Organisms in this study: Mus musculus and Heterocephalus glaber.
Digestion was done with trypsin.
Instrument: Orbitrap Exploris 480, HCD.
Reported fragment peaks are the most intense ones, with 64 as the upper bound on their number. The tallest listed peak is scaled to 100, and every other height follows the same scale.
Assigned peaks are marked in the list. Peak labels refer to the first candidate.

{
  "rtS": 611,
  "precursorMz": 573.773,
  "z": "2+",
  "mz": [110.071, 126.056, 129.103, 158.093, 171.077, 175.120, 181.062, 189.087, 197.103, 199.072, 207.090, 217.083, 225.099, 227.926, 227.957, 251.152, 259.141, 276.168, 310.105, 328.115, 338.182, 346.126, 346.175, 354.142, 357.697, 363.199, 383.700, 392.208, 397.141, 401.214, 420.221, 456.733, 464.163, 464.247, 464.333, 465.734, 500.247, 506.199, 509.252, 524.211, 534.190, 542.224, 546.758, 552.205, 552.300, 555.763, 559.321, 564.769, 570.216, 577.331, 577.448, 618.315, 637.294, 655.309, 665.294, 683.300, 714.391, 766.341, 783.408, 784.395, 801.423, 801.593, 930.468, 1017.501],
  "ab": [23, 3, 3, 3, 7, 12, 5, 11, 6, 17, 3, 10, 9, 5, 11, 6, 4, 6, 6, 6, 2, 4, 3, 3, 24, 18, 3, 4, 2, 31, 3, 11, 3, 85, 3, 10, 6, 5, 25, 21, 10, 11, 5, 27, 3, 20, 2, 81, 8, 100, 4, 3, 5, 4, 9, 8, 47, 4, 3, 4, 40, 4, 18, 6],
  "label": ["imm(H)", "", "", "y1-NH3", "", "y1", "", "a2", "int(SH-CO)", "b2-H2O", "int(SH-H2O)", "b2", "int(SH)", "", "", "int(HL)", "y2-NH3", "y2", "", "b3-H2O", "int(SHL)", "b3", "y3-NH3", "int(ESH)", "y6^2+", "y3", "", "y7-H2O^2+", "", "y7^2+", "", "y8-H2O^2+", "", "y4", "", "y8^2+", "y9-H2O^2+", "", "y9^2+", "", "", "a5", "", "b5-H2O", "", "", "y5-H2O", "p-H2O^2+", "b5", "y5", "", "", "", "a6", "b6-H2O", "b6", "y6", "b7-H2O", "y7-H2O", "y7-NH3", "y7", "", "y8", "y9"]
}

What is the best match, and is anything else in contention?
1) ESESHLTSTR (secure, 99%)